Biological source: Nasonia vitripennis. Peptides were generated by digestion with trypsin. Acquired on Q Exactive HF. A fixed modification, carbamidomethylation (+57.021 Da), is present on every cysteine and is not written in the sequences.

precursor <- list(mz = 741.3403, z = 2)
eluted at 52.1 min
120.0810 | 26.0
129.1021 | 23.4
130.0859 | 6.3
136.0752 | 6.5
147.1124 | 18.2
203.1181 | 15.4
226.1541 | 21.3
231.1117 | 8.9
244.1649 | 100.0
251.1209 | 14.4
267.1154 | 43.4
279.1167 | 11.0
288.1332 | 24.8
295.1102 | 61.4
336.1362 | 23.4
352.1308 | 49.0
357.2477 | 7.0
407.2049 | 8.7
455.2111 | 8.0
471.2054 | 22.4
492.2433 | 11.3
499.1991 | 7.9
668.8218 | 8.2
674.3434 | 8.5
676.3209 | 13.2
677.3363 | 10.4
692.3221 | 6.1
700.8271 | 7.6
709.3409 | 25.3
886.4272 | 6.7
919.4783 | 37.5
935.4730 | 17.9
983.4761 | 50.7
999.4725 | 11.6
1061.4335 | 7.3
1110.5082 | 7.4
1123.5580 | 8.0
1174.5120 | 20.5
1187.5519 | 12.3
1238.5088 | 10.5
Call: M(ox)FGFPNHM(ox)MLPK [uncertain, 55%]; or M(ox)FGFPNHMM(ox)LPK [uncertain, 40%]
Fragment ions (best match):
147.1124: y1
244.1649: y2
357.2477: y3
886.4272: y7
983.4761: y8
492.2433: y8++
295.1102: b2
352.1308: b3
499.1991: b4
1238.5088: b10
129.1021: y1-H2O
130.0859: y1-NH3
226.1541: y2-H2O
919.4783: y8-CH4SO
231.1117: b2-CH4SO
288.1332: b3-CH4SO
1061.4335: b9-CH4SO
1174.5120: b10-CH4SO
267.1154: a2
471.2054: a4
709.3409: prec-CH4SO++
120.0810: imm. F